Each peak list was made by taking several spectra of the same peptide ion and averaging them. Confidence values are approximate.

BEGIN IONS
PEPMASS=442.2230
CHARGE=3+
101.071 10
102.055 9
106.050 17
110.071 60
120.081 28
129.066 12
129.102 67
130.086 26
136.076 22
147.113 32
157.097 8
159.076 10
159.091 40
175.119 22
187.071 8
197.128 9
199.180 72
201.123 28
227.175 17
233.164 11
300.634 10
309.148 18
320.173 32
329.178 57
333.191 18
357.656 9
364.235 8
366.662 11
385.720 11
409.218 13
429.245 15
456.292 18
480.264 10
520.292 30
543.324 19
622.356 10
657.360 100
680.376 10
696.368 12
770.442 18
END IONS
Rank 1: AGGHANHSLFWK
Reliability: confident
PTMs: none; Cleavages seen: 7 of 11; Protein: Superoxide dismutase [Mn] (sodA, P00448); Position in protein: 76-87; Organism: Escherichia coli; Residues whose order the peaks leave open: A1-G2, G3-N6
Marked peaks: 101.071 (a_2), 110.071 (immonium H), 120.081 (immonium F), 129.066 (b_2), 129.102 (y_1-H2O), 130.086 (y_1-NH3), 147.113 (y_1), 159.091 (immonium W), 333.191 (y_2), 357.656 (b_8-H2O++), 366.662 (b_8++), 409.218 (y_6++), 480.264 (y_3), 680.376 (y_5)

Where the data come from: The origin of the sample is Escherichia coli. Fragmentation method: HCD.